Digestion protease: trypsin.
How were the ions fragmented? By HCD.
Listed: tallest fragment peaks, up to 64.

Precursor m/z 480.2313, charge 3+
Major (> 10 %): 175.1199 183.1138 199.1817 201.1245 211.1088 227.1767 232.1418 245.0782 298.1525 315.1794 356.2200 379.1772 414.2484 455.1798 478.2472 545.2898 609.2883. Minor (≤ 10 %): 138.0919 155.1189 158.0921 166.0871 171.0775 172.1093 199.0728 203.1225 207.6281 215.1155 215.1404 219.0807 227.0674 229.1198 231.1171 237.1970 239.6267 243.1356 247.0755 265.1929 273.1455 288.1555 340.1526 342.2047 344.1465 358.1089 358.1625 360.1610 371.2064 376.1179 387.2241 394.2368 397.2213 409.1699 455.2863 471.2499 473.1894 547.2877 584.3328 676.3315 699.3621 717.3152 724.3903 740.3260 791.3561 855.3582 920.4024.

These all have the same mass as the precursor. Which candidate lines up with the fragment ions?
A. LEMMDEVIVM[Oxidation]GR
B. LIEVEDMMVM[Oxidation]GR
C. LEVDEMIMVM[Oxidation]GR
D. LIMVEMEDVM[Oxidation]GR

LIEVEDMMVM[Oxidation]GR, candidate B.

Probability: 99%
Assigned peaks:
158.0921	y1-NH3
175.1199	y1
199.1817	a2
201.1245	int. EV-CO
207.6281	y4-CH4SO^2
211.1088	int. EV-H2O
215.1155	y2-NH3
215.1404	int. IE-CO
219.0807	int. DM-CO
227.0674	int. ED-H2O
227.1767	b2
229.1198	int. EV
231.1171	y4-NH3^2
232.1418	y2
239.6267	y4^2
243.1356	int. IE
245.0782	int. ED
247.0755	int. DM
315.1794	y3-CH4SO
340.1526	int. EVE-H2O
342.2047	int. IEV
344.1465	int. VED
356.2200	b3
358.1089	int. EDM-H2O
358.1625	int. EVE
376.1179	int. EDM
379.1772	y3
414.2484	y4-CH4SO
455.2863	b4
471.2499	int. IEVE
473.1894	int. EVED
478.2472	y4
545.2898	y5-CH4SO
584.3328	b5
609.2883	y5
676.3315	y6-CH4SO
699.3621	b6
740.3260	y6
791.3561	y7-CH4SO
855.3582	y7
920.4024	y8-CH4SO